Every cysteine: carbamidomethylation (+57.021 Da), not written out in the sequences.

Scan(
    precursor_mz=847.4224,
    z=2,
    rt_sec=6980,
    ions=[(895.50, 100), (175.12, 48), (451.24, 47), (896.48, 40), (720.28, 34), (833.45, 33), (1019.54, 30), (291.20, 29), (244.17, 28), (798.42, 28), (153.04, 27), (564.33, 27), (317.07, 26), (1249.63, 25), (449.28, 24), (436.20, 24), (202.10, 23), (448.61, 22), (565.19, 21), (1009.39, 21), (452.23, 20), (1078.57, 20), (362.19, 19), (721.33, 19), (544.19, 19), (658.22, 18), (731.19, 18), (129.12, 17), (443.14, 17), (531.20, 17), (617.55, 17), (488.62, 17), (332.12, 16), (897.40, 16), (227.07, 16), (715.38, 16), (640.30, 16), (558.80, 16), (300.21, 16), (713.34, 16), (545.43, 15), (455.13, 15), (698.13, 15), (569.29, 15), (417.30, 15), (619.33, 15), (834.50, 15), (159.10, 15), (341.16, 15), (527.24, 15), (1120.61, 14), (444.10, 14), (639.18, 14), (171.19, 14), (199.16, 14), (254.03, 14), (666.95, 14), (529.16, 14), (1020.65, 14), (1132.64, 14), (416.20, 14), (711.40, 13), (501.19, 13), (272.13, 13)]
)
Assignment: QDGCTIWLTGLSASGK
Certainty: almost certain, 99%
Formula: C72H116N20O25S; Theoretical neutral mass: 1692.8141 Da; Explained intensity: 30%; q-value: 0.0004; Source protein: Adenylyl-sulfate kinase (MET14, Q02196); Organism: Saccharomyces cerevisiae; Observed mass: 1692.830 Da; Residues whose order the peaks leave open: Q1-D2, G3-C4, G10-L11, S14-K16
Peak labels:
y1-H2O	129.12
immonium W	159.10
b2-NH3	227.07
b2	244.17
y3	291.20
y4	362.19
y9^2+	417.30
b4-H2O	443.14
y5	449.28
b5-H2O	544.19
y12^2+	617.55
y7	619.33
b6-NH3	658.22
y8	720.28
y8 M+1	721.33
y9	833.45
y9 M+1	834.50
y10	1019.54
y10 M+1	1020.65
y11	1132.64

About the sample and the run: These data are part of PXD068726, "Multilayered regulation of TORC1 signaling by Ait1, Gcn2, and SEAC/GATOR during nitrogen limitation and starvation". Derived from Saccharomyces cerevisiae. Proteolytic enzyme: trypsin. Which instrument? Orbitrap Fusion Lumos. Expect fragment mass errors of up to 0.5 m/z.